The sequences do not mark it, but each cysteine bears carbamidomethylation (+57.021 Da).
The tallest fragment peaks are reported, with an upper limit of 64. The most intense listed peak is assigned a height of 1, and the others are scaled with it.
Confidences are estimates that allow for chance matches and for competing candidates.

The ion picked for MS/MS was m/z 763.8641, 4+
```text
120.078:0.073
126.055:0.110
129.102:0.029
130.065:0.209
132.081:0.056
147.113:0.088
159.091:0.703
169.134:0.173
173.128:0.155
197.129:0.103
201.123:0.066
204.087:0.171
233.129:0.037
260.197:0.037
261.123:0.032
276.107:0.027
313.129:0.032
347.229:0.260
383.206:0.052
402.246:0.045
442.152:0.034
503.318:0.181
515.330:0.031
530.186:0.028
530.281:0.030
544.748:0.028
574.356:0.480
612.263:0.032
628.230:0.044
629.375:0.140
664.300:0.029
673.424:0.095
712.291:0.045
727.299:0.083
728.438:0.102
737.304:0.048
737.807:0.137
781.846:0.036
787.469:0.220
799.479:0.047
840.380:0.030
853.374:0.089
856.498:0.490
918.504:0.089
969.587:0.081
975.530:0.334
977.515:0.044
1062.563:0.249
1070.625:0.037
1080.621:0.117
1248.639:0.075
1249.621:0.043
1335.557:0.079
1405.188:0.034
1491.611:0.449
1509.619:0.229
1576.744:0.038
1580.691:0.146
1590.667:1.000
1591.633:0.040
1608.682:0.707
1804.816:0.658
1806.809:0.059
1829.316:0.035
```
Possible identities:
1. SCHGWVLGEHGDSSVPVWSGMNVAGVSLK, 0.99
Modifications: only the fixed ones; Molecular formula: C133H202N38O41S2; Calculated mass: 3051.4331 Da; Precursor mass error: -1.9 ppm; Protein: L-lactate dehydrogenase A chain (LDHA, P00338); Taxon: Homo sapiens; Measured neutral mass: 3051.427 Da; Residues the ladder does not order: S1-G4, G8-D12, G25-V26
Annotation:
129.102: y1-H2O
147.113: y1
159.091: imm(W)
169.134: VP-CO internal
173.128: SL-CO internal
197.129: VP internal
201.123: SL internal
260.197: y2
347.229: y3
383.206: PVW internal
442.152: b4
503.318: y5
574.356: y6
628.230: b5
664.300: b18+++
673.424: y7
727.299: b6
787.469: y8
840.380: b7
853.374: b16++
918.504: y9
975.530: y10
1062.563: y11
1248.639: y12
1335.557: b12
1491.611: b14-H2O
1509.619: b14
1580.691: a15
1590.667: b15-H2O
1608.682: b15
1804.816: b17

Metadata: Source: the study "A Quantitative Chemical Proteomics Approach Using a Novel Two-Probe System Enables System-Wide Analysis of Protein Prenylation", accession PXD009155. Species listed for the study: Homo sapiens and Mus musculus. Proteolytic enzyme: trypsin. These spectra were measured on Q Exactive.